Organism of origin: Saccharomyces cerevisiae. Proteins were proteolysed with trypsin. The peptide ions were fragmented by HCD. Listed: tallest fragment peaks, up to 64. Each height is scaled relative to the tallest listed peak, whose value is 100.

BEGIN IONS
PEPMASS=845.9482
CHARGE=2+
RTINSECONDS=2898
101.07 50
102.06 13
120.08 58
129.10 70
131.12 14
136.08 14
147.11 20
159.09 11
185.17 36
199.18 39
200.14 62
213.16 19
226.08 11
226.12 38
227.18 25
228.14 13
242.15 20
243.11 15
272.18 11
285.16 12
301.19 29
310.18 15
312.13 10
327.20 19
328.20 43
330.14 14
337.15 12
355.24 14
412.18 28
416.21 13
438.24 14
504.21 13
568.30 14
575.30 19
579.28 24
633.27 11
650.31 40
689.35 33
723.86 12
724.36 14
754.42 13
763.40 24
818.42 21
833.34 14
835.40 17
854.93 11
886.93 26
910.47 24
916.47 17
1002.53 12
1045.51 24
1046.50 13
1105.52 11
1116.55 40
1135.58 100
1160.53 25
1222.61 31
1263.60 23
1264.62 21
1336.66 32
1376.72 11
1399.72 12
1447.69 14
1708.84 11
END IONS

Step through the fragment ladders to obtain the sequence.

The neutral mass is 1689.882 Da for the 2+ precursor at m/z 845.9482.

Here is the y series, read from the C-terminus and starting from water plus a proton (19.018):
y1 147.11: +128.09 = K
y3 301.19: +154.08 = a mass that would fit G + P
y4 416.21: +115.02 = D
y5 579.28: +163.07 = Y
y6 650.31: +71.03 = A
y7 763.40: +113.09 = L/I
y8 910.47: +147.07 = F
y10 1135.58: +225.11 = a mass that would fit P + Q
y11 1222.61: +87.03 = S
y12 1336.66: +114.05 = N
Remaining mass between the last y ion and MH+: 354.23 = a gap, not read here

b ladder (N-terminus first), start = proton (1.007):
b2 227.18: +226.17 = possibly L/I + L/I
b3 355.24: +128.06 = Q

Result: [gap 226.17]QNS[gap 225.11]FLAYD[gap 154.08]K, incomplete where a mass is shown. Read L as L or I.

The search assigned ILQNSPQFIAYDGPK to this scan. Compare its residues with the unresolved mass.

226.17: IL, 226.168 by calculation
225.11: PQ, 225.111 by calculation
154.08: GP, 154.074 by calculation
The whole peptide comes to 1689.873 Da, against 1689.882 measured.

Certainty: 0.99
Ion assignments:
- 1135.58: y10
- 129.10: y1-18
- 120.08: Imm-F
- 101.07: Imm-Q
- 650.31: y6
- 199.18: a2
- 1336.66: y12
- 1222.61: y11
- 301.19: y3
- 227.18: b2
- 579.28: y5
- 910.47: y8
- 763.40: y7
- 147.11: y1
- 1447.69: y13-17
- 330.14: int. QNS
- 724.36: y13-18(2+) isotope
- 136.08: Imm-Y
- 568.30: y10(2+)
- 355.24: b3
- 416.21: y4
- 723.86: y13-18(2+)
- 312.13: int. QNS-18